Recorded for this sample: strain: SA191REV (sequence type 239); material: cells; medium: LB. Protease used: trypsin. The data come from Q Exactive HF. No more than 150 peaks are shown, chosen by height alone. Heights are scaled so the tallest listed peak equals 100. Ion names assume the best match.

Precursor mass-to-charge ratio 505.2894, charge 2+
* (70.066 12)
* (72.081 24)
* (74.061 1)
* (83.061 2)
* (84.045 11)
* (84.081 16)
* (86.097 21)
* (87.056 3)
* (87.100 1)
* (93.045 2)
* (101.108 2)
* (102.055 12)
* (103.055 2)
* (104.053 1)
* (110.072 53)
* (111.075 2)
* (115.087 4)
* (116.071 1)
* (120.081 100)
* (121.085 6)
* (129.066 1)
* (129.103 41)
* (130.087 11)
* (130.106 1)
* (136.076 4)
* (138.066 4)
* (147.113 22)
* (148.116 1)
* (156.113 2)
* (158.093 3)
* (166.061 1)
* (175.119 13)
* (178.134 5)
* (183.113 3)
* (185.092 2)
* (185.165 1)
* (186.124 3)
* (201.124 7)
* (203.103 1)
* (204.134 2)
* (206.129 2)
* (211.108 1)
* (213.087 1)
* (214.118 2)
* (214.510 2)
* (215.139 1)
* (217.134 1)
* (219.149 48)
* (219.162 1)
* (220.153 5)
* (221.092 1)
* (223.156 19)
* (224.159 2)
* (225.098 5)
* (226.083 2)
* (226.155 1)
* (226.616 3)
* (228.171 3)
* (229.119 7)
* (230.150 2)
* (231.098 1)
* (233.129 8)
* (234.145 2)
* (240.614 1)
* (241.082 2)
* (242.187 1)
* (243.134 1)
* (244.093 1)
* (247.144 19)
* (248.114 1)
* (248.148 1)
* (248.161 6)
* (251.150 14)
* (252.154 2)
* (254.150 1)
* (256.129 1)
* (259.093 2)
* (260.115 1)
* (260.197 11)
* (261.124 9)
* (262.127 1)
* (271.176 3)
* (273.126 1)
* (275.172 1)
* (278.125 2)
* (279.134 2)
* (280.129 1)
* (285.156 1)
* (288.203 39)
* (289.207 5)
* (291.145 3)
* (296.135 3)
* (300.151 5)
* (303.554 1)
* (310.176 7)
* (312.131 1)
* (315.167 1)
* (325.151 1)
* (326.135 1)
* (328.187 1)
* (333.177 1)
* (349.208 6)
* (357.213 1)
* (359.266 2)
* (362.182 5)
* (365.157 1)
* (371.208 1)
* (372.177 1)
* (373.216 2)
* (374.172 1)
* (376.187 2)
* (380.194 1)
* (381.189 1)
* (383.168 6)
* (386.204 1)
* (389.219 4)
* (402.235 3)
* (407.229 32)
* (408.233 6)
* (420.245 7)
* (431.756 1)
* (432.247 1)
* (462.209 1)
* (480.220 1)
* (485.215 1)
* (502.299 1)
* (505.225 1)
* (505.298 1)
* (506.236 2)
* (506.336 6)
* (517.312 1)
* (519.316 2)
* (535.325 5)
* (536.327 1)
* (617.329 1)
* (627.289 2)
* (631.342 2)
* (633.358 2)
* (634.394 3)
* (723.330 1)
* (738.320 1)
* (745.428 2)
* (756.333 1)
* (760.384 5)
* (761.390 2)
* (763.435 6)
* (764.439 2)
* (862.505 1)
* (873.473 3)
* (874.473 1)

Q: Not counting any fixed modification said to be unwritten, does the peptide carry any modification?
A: No modification to report.

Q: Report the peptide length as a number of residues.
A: 8 residues long.

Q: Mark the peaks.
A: 147.113 -> y1 +K, 310.176 -> y2 +Y, 407.229 -> y3 +P, 535.325 -> y4 +K, 634.394 -> y5 +V, 763.435 -> y6 +E, 862.505 -> y7 +V, 431.756 -> y7^2, 247.144 -> b2 +FV, 376.187 -> b3 +E, 129.103 -> y1-H2O, 130.087 -> y1-NH3, 389.219 -> y3-H2O, 517.312 -> y4-H2O, 745.428 -> y6-H2O, 373.216 -> y6-H2O^2, 219.149 -> a2, 201.124 -> internal VE-CO, 211.108 -> internal VE-H2O, 226.155 -> internal KP, 228.171 -> internal VK, 229.119 -> internal VE, 233.129 -> internal PY-CO, 261.124 -> internal PY, 328.187 -> internal VEV, 357.213 -> internal EVK, 70.066 -> imm. P, 72.081 -> imm. V, 84.045 -> imm. E-H2O, 84.081 -> imm. K-NH3, 101.108 -> imm. K, 102.055 -> imm. E, 120.081 -> imm. F, 136.076 -> imm. Y, 121.085 -> imm. F 13C, 130.106 -> y1-H2O 13C, 148.116 -> y1 13C, 220.153 -> a2 13C, 248.148 -> b2 13C, 262.127 -> internal PY 13C, 408.233 -> y3 13C, 536.327 -> y4 13C, 764.439 -> y6 13C

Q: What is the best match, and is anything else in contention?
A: FVEVKPYK
Posterior probability: 99%
Lower-ranked matches: none found
Probably co-isolated: HLEEVDIR (2+), giving 175.119 -> y1, 251.150 -> b2, 288.203 -> y2, 380.194 -> b3, 502.299 -> y4, 631.342 -> y5, 723.330 -> b6, 760.384 -> y6, 873.473 -> y7